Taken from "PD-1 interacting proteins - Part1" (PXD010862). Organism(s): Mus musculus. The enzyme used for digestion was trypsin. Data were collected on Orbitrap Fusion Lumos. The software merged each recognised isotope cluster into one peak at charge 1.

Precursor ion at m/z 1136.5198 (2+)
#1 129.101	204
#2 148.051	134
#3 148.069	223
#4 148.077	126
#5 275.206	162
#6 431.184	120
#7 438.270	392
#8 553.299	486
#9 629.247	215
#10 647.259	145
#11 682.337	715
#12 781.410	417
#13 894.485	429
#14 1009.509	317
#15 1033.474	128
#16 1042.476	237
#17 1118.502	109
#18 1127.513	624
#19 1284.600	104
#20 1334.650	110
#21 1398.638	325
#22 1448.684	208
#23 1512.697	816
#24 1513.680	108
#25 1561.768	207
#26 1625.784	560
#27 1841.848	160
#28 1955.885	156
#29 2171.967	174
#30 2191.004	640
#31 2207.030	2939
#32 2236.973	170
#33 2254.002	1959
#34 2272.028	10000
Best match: TSQNSELNNM[+15.9949]QDLVEDYKK, near certain
Calculated mass: 2271.0325 Da
Backbone bonds with an ion: 14 of 18
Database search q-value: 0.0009
From protein: Keratin, type II cytoskeletal 2 epidermal (KRT2, P35908)
Observed mass: 2271.025 Da
Identified fragments:
#1 129.101	204 [y1-H2O]
#2 148.051	134 [unassigned]
#3 148.069	223 [unassigned]
#4 148.077	126 [unassigned]
#5 275.206	162 [y2]
#6 431.184	120 [b4]
#7 438.270	392 [y3]
#8 553.299	486 [y4]
#9 629.247	215 [b6-H2O]
#10 647.259	145 [b6]
#11 682.337	715 [y5]
#12 781.410	417 [y6]
#13 894.485	429 [y7]
#14 1009.509	317 [y8]
#15 1033.474	128 [y17-H2O(2+)]
#16 1042.476	237 [y17(2+)]
#17 1118.502	109 [unassigned]
#18 1127.513	624 [precursor-H2O(2+)]
#19 1284.600	104 [y10]
#20 1334.650	110 [y11-CH4SO]
#21 1398.638	325 [y11]
#22 1448.684	208 [y12-CH4SO]
#23 1512.697	816 [y12]
#24 1513.680	108 [unassigned]
#25 1561.768	207 [y13-CH4SO]
#26 1625.784	560 [y13]
#27 1841.848	160 [y15]
#28 1955.885	156 [y16]
#29 2171.967	174 [unassigned]
#30 2191.004	640 [unassigned]
#31 2207.030	2939 [unassigned]
#32 2236.973	170 [unassigned]
#33 2254.002	1959 [unassigned]
#34 2272.028	10000 [precursor]